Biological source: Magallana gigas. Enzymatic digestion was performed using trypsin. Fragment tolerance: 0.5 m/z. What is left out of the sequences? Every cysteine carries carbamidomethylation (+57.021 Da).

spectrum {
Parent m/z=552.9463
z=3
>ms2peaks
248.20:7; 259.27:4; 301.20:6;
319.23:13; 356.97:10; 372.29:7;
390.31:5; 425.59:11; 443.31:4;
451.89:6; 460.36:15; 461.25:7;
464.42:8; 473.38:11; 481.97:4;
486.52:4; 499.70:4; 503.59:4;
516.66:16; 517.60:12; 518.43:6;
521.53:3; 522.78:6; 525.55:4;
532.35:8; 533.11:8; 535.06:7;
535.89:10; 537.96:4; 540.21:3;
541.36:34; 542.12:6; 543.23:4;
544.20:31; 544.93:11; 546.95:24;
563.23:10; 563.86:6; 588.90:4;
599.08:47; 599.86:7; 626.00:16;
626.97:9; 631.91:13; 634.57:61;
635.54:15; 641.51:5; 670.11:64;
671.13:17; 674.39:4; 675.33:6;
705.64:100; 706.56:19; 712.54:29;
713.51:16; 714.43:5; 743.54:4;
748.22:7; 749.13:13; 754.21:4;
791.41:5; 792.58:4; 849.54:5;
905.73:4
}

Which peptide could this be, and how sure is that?
CSAAAAYLHPVVNQR
Confidence: 0.99
Runners-up: none

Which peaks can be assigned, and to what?
248.20 (b2); 301.20 (b3-H2O); 319.23 (b3); 356.97 (y6++); 372.29 (b4-H2O); 390.31 (b4); 425.59 (y7++); 443.31 (b5-H2O); 464.42 (b9-H2O++); 473.38 (b9++); 481.97 (y8++); 532.35 (b6); 599.08 (y10++); 634.57 (y11++); 670.11 (y12++); 705.64 (y13++); 712.54 (y6); 713.51 (y6 13C); 749.13 (y14++); 849.54 (y7)

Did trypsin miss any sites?
None were missed.